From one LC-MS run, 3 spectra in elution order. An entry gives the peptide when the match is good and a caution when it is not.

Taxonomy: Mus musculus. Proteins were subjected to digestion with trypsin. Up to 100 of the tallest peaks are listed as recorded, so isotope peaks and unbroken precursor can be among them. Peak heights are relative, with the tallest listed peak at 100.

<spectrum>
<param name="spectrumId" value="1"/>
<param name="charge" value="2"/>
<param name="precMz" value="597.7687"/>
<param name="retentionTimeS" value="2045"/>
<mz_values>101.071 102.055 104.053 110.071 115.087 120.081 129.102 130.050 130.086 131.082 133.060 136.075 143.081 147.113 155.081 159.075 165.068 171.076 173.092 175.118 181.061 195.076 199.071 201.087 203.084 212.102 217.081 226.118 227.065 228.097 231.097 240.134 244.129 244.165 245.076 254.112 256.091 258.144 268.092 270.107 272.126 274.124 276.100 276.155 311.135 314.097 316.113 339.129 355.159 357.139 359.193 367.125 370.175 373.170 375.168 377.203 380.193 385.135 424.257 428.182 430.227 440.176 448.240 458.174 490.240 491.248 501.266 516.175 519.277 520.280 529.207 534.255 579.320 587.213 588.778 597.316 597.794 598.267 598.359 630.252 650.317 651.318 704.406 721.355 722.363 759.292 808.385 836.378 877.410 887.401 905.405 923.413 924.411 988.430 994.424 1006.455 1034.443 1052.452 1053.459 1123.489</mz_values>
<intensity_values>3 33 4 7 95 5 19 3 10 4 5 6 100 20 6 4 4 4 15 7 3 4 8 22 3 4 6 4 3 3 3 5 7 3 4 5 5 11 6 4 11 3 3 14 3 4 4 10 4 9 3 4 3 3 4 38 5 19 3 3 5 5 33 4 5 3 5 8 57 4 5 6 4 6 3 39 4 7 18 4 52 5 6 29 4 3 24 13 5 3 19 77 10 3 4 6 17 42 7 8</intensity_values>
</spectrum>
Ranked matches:
1. AAES[Formyl]SAMAATEK [80%]
2. AAESS[Formyl]AMAATEK [10%]
Too few site-determining ions to place the modification firmly.
From protein: NADH dehydrogenase [ubiquinone] 1 alpha subcomplex subunit 7 (Ndufa7, Q9Z1P6); Organism: Mus musculus
Marked peaks, taking the likeliest candidate:
m/z 143.081: b2
m/z 115.087: a2
m/z 923.413: y9
m/z 519.277: y5
m/z 650.317: y6
m/z 1052.452: y10
m/z 377.203: y3
m/z 102.055: E immonium
m/z 448.240: y4
m/z 721.355: y7
m/z 808.385: y8
m/z 201.087: internal-AE
m/z 147.113: y1
m/z 129.102: y1-H2O
m/z 905.405: y9-H2O
m/z 1034.443: y10-H2O
m/z 173.092: internal-AT
m/z 276.155: y2
m/z 272.126: b3
m/z 258.144: y2-H2O
m/z 130.086: y1-NH3
m/z 924.411: y9 iso1
m/z 1123.489: y11
m/z 1053.459: y10 iso1
m/z 244.129: a3
m/z 217.081: internal-ES[Formyl]-CO
m/z 155.081: internal-AT-H2O
m/z 651.318: y6 iso1
m/z 430.227: y4-H2O
m/z 254.112: b3-H2O
m/z 501.266: y5-H2O
m/z 520.280: y5 iso1
m/z 245.076: internal-ES[Formyl]
m/z 131.082: internal-SA-CO
m/z 722.363: y7 iso1
m/z 104.053: M immonium
m/z 375.168: internal-MAAT
m/z 159.075: internal-SA
m/z 316.113: internal-AES[Formyl]
m/z 373.170: internal-AATE
m/z 359.193: y3-H2O
m/z 227.065: internal-ES[Formyl]-H2O
m/z 203.084: internal-AM
m/z 274.124: internal-AMA
m/z 231.097: internal-TE

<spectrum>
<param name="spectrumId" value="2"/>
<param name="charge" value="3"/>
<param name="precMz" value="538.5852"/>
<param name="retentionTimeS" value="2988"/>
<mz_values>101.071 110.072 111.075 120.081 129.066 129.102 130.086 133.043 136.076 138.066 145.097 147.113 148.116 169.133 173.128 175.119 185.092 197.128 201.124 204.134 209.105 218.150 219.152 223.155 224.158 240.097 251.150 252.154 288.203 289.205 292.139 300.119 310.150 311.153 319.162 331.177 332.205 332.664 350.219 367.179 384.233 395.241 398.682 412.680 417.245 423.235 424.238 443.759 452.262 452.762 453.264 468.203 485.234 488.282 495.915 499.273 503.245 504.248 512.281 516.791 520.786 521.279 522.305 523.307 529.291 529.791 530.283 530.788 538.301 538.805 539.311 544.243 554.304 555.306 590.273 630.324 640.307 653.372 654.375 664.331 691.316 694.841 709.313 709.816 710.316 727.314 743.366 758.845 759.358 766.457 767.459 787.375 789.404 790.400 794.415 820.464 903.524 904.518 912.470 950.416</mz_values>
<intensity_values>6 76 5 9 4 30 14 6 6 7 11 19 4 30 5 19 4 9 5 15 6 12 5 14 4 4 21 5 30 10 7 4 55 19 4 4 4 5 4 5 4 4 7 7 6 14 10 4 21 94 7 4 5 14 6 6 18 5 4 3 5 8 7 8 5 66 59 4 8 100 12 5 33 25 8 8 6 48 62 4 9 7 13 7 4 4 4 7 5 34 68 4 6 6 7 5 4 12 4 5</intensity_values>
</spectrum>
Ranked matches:
1. PVC[Carbamidomethyl]GLHC[Carbamidomethyl]VTSPSDGK [99%]
PTMs: carbamidomethylation on C3 and carbamidomethylation on C7; Calculated mass: 1612.7338 Da; Share of listed intensity explained: 23%; From protein: Phosphatidylserine decarboxylase proenzyme, mitochondrial (Pisd, Q8BSF4); Organism: Mus musculus; Order not fixed by the main ion series: C3-L5, P11-S12
Marked peaks:
m/z 110.072: H immonium
m/z 129.102: y1-H2O
m/z 169.133: a2
m/z 147.113: y1
m/z 503.245: y5
m/z 204.134: y2
m/z 130.086: y1-NH3
m/z 709.313: y13 2+
m/z 197.128: b2
m/z 691.316: y7
m/z 590.273: y6
m/z 758.845: y14 2+
m/z 709.816: y13 2+ iso1
m/z 412.680: b7 2+
m/z 133.043: C(cam) immonium
m/z 790.400: y8
m/z 111.075: H immonium iso1
m/z 485.234: y5-H2O
m/z 950.416: y9
m/z 332.664: b6 2+
m/z 544.243: y10 2+
m/z 504.248: y5 iso1
m/z 300.119: internal-PSD
m/z 664.331: b6
m/z 468.203: internal-C[Carbamidomethyl]GLH
m/z 319.162: y3
m/z 148.116: y1 iso1
m/z 710.316: y13 2+ iso2

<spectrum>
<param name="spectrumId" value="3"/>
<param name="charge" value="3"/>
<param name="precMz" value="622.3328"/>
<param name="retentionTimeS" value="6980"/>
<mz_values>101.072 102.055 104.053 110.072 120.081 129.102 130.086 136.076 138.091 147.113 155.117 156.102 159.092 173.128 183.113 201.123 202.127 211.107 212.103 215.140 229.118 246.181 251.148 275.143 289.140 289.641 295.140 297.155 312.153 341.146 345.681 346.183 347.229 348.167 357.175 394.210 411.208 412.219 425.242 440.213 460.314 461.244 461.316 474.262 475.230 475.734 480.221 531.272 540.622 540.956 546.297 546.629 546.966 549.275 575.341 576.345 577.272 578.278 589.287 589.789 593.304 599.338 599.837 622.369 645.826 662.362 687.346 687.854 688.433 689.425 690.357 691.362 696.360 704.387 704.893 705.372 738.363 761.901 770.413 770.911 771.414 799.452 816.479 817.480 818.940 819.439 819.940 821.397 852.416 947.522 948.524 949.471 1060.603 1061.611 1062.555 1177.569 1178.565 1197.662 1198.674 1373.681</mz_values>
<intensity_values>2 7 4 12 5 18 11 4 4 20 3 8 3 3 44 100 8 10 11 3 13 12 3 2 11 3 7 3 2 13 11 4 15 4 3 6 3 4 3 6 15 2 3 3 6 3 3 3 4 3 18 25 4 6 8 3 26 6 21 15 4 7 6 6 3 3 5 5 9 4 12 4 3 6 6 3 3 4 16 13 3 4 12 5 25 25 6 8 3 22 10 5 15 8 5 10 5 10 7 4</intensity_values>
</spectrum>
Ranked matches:
1. EVPNT[Formyl]VHLMQLDITVK [85%]
PTMs: formylation on T5; Calculated mass: 1863.9764 Da; Share of listed intensity explained: 74%; From protein: NADH dehydrogenase [ubiquinone] 1 alpha subcomplex subunit 6 (Ndufa6, Q9CQZ5); Organism: Mus musculus; Order not fixed by the main ion series: E1-V2, T5-V6
Marked peaks:
m/z 201.123: a2
m/z 577.272: internal-PNT[Formyl]VH
m/z 818.940: y14 2+
m/z 819.439: y14 2+ iso1
m/z 546.629: y14 3+ iso1
m/z 947.522: y8
m/z 589.287: b10 2+
m/z 147.113: y1
m/z 129.102: y1-H2O
m/z 546.297: y14 3+
m/z 770.413: y13 2+
m/z 1060.603: y9
m/z 347.229: y3
m/z 460.314: y4
m/z 589.789: b10 2+ iso1
m/z 341.146: internal-PNT[Formyl]
m/z 770.911: y13 2+ iso1
m/z 229.118: b2
m/z 816.479: y7
m/z 690.357: internal-PNT[Formyl]VHL
m/z 110.072: H immonium
m/z 246.181: y2
m/z 130.086: y1-NH3
m/z 212.103: internal-PN
m/z 211.107: b2-H2O
m/z 1197.662: y10
m/z 948.524: y8 iso1
m/z 1177.569: b10
m/z 202.127: a2 iso1
m/z 575.341: y5
m/z 1061.611: y9 iso1
m/z 102.055: a1
m/z 1198.674: y10 iso1
m/z 599.338: y10 2+
m/z 704.387: y12-H2O 2+
m/z 599.837: y10 2+ iso1
m/z 819.940: y14 2+ iso2
m/z 704.893: y12-H2O 2+ iso1
m/z 578.278: internal-PNT[Formyl]VH iso1
m/z 440.213: b4
m/z 1178.565: b10 iso1
m/z 817.480: y7 iso1
m/z 799.452: y7-NH3
m/z 546.966: y14 3+ iso2
m/z 412.219: a4
m/z 691.362: internal-PNT[Formyl]VHL iso1
m/z 761.901: y13-NH3 2+
m/z 104.053: M immonium
m/z 251.148: internal-HL
m/z 480.221: internal-NT[Formyl]VH
m/z 576.345: y5 iso1
m/z 771.414: y13 2+ iso2
m/z 461.316: y4 iso1
m/z 215.140: internal-IT
m/z 357.175: internal-QLD
m/z 474.262: y8 2+
m/z 645.826: b11 2+
m/z 101.072: Q immonium